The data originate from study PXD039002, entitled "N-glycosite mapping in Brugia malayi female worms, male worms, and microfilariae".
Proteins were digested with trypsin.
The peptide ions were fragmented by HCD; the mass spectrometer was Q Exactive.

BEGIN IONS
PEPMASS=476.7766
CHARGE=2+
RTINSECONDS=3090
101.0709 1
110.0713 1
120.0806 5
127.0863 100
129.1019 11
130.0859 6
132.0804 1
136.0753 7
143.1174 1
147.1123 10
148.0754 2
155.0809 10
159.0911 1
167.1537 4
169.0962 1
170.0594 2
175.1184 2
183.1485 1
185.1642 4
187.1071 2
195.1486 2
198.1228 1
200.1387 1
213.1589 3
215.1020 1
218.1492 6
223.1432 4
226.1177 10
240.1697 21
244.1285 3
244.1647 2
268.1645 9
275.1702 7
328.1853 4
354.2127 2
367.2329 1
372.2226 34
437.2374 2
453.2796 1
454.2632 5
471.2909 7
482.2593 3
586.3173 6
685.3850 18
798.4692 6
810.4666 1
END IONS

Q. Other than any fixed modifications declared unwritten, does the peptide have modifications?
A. Yes, the peptide has carbamidomethylation on the N-terminus.

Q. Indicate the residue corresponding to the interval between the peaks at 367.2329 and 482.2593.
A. The distance between the peaks is 115.0264, which fits the residue mass of aspartate (D), 115.0269.

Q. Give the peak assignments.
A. 147.1123 y(1); 218.1492 y(2); 275.1702 y(3); 372.2226 y(4); 471.2909 y(5); 586.3173 y(6); 685.3850 y(7); 798.4692 y(8); 155.0809 b(1); 268.1645 b(2); 367.2329 b(3); 482.2593 b(4); 129.1019 y(1)-H2O; 130.0859 y(1)-NH3; 200.1387 y(2)-H2O; 354.2127 y(4)-H2O; 454.2632 y(5)-NH3; 127.0863 a(1); 240.1697 a(2); 185.1642 internal-LV-CO; 187.1071 internal-VD-CO; 213.1589 internal-LV; 215.1020 internal-VD; 226.1177 internal-PGA; 328.1853 internal-LVD

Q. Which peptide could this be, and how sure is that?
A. (cam)-PLVDVPGAK
P(correct): 90%

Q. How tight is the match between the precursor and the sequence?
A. The calculated m/z is 476.7767, so the error is -0.3 ppm.